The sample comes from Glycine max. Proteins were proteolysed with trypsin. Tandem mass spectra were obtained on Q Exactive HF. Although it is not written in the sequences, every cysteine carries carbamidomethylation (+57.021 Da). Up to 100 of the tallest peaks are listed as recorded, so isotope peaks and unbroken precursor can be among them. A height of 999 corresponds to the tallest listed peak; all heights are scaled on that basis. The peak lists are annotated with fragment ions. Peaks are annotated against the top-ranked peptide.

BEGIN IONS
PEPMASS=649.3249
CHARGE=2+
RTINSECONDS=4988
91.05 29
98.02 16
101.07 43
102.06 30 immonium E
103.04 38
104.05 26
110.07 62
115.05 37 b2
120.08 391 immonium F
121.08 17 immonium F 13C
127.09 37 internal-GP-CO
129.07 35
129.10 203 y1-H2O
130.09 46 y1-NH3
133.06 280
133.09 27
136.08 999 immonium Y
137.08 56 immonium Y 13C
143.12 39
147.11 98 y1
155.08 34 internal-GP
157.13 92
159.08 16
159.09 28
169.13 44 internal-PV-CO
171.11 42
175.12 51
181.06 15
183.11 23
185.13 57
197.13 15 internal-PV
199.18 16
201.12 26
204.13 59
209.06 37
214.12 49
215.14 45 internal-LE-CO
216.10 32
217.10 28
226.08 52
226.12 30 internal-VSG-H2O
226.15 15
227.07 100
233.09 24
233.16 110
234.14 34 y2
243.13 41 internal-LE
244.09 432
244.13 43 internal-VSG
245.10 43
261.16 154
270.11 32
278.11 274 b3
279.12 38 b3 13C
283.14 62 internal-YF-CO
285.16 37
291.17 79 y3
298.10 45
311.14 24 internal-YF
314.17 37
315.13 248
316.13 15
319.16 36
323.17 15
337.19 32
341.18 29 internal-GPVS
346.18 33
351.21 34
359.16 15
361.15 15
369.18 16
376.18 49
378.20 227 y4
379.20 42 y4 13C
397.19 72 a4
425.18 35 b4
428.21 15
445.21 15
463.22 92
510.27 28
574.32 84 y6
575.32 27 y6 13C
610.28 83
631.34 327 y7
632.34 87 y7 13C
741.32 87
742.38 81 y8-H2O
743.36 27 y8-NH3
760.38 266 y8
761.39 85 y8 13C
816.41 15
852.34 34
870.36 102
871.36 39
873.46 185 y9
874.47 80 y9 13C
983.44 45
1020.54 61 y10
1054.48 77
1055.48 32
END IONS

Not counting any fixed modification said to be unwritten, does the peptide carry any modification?
No modification to report.

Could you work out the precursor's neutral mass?
Subtract 1.00728 from the m/z and multiply the result by 2: 1296.635 Da.

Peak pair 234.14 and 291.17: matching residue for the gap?
The step is 57.03; glycine (G) has residue mass 57.02 and matches it.

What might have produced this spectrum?
GGYFLEGPVSGSK
Reliability: 99%
Other contenders: none close
Likely interfering peptide: DQALEMFSDNK (2+), giving b2 244.09, y2 261.16, b3 315.13, y3 376.18, b4 428.21, y4 463.22, y5 610.28, y6 741.32, y7 870.36, y9 1054.48